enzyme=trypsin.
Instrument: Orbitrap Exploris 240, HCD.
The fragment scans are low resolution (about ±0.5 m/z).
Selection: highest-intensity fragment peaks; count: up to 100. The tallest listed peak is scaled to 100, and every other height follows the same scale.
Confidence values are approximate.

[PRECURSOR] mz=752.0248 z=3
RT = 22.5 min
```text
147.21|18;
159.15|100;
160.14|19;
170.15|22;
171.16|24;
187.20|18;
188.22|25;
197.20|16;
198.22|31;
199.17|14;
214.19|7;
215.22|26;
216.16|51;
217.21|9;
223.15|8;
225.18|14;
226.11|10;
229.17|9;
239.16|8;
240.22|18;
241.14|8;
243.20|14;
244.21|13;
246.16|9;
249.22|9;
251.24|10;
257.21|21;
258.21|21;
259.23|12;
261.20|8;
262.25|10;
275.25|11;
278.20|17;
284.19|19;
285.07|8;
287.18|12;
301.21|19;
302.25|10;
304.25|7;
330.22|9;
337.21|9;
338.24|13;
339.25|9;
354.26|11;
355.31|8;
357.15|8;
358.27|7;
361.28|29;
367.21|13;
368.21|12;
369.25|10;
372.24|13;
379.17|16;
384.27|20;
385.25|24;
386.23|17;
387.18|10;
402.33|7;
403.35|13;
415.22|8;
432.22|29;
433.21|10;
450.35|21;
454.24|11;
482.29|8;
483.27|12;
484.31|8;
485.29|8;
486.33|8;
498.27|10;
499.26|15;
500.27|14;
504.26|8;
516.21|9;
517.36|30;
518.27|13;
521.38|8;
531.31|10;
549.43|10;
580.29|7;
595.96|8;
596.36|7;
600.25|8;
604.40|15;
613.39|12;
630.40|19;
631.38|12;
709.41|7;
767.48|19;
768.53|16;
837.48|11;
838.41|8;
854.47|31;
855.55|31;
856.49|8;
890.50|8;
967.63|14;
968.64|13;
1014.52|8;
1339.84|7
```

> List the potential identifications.
  QSWNTNNADQQLSHLNQQK 99%

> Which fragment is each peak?
y(1) +K 147.21, y(2) +Q 275.25, y(3) +Q 403.35, y(4) +N 517.36, y(5) +L 630.40, y(6) +H 767.48, y(7) +S 854.47, y(8) +L 967.63, y(18)+++ 709.41, b(2) +QS 216.16, b(3) +W 402.33, y(2)-H2O 257.21, y(5)-NH3 613.39, y(7)-NH3 837.48, b(2)-H2O 198.22, b(4)-H2O 498.27, b(5)-NH3 600.25, a(2) 188.22, b(3)-H2O or y(6)++ 384.27, b(3)-NH3 or y(3)-H2O 385.25, b(4)-NH3 or y(4)-H2O 499.26, b(4) or b(9)++ 516.21, immonium W 159.15, y(4) isotope 518.27